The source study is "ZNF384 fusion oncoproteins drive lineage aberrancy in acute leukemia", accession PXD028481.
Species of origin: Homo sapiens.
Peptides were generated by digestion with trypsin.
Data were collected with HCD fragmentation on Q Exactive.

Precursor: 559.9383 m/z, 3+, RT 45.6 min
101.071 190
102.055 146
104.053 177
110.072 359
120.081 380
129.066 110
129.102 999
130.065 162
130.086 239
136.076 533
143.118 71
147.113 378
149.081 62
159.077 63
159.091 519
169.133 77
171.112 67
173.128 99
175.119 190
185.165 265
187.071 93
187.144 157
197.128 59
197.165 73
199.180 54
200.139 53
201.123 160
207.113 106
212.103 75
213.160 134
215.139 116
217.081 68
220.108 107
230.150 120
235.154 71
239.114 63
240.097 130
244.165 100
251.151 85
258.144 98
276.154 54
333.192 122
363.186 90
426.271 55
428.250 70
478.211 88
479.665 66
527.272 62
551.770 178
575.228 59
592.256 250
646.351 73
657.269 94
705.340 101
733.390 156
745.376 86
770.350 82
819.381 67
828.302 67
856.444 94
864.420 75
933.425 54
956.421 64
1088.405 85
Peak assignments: 102.06 (imm. E), 104.05 (imm. M), 129.10 (y1-H2O+), 130.09 (y1-NH3+), 147.11 (y1+), 159.09 (imm. W), 258.14 (y2-H2O+), 276.15 (y2+), 363.19 (y3+), 428.25 (b4+), 478.21 (y4+), 575.23 (y5-NH3+), 592.26 (y5+), 705.34 (y6+), 745.38 (b6+), 819.38 (y7+), 933.43 (y8+), 956.42 (b8-NH3+)
Plausible peptides: {"KLGEMWNNLNDSEK": 0.99}
Precursor error: +6.1 ppm | Intensity explained: 38% | Backbone bonds with an ion: 9 of 13 | Neutral mass: 1676.793 Da | Residues the ladder does not order: K1-E4, M5-W6